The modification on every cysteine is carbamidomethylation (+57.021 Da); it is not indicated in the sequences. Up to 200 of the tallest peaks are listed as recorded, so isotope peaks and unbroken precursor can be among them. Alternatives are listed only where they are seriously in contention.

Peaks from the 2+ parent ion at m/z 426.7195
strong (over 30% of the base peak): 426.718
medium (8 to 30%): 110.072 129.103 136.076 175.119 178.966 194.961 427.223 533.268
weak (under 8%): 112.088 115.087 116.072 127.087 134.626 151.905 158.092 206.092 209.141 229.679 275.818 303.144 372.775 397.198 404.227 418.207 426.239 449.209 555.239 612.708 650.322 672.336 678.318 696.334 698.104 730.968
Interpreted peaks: y1 +R 175.119; y4 +ASA 404.227; y5 +E 533.268; b3 +YRE 449.209; b6 +ASA 678.318; y1-NH3 158.092; y6-NH3 672.336; b2-NH3 303.144; a6 650.322; prec-NH3++ 418.207; prec++ 426.718; R-NH3 immonium 112.088; Y immonium 136.076; prec++ isotope 427.223
Plausible peptides:
#1 YREASAR (confidence 85%)
Modified residues: none
Calculated mass: 851.4250 Da
Error: -0.6 ppm
Bonds covered: 3 of 6
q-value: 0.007
Protein's organism: Homo sapiens

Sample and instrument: The biological material was derived from Homo sapiens. The protease here was trypsin. Mass spectrometer used: Q Exactive HF.